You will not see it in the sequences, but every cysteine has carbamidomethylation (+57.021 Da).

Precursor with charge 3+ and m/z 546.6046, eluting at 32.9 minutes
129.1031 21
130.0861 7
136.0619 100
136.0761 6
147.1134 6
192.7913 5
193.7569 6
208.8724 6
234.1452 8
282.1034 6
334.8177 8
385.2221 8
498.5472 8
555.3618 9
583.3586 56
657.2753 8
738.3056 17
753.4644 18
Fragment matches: y1 +K 147.1134; y2 +S 234.1452; y7 738.3056; b3 +LRD 385.2221; b5 +VV 583.3586; b7 +IG 753.4644; y1-H2O 129.1031; y1-NH3 130.0861; a5 555.3618
Sequence: LRDVVIGM[Oxidation]GACTDSK (confidence 90%)
Molecular formula: C66H116N20O24S2; Precursor error: +0.4 ppm; Matched intensity: 50%; Bonds covered: 6 of 14

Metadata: Phosphopeptide enrichment by HAMMOC; proteomics LC-MS/MS processed with MaxQuant. Proteins were cut into peptides with trypsin.